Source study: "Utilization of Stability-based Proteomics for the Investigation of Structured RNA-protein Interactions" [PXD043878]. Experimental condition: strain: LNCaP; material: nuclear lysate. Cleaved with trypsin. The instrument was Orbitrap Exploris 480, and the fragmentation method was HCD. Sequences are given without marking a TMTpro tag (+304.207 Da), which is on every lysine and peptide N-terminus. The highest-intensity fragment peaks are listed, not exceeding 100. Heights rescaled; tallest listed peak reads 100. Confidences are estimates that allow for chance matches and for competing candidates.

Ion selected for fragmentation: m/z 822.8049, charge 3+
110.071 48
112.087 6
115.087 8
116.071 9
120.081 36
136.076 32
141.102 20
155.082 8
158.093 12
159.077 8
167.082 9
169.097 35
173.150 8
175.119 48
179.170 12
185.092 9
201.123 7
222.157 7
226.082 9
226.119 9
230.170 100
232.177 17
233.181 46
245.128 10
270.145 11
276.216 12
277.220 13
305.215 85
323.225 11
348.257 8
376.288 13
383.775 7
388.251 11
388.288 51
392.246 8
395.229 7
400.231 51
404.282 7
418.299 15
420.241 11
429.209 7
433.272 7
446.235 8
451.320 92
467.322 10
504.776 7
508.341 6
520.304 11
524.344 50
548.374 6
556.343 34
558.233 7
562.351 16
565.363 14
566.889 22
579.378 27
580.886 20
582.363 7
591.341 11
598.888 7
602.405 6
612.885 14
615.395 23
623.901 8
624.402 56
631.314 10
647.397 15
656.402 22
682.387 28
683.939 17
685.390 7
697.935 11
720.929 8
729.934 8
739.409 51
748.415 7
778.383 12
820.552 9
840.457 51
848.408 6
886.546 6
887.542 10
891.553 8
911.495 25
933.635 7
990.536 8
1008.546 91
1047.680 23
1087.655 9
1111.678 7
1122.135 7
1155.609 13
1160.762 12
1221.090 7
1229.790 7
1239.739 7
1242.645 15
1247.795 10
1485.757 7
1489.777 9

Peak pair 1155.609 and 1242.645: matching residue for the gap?
The gap equals 87.036 and corresponds to serine (S), which has a residue mass of 87.032.

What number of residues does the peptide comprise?
Its length is 14 residues.

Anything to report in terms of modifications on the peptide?
Yes, it is modified: oxidation on M1.

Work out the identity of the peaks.
451.320 = y1+ +K, 579.378 = y2+ +Q, 682.387 = y3+ +C, 739.409 = y4+ +G, 840.457 = y5+ +T, 911.495 = y6+ +A, 1008.546 = y7+ +P, 504.776 = y7++, 1155.609 = y8+ +F, 1242.645 = y9+ +S, 1111.678 = b4+, 556.343 = b4++, 612.885 = b5++ +I, 656.402 = b6++ +S, 729.934 = b7++ +F, 562.351 = y2-NH3+, 990.536 = y7-H2O+, 820.552 = b2-CH4SO+, 933.635 = b3-CH4SO+, 1047.680 = b4-CH4SO+, 1160.762 = b5-CH4SO+, 1247.795 = b6-CH4SO+, 647.397 = b6-H2O++, 720.929 = b7-H2O++, 270.145 = int. PAT, 558.233 = int. PATGCQ, 120.081 = Imm-F, 305.215 = intact tag

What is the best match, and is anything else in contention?
M(ox)KLNISFPATGCQK
Probability correct: 0.99
Other candidates: nothing close

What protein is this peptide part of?
Small ribosomal subunit protein eS6 (RPS6, P62753), residues 1 to 14.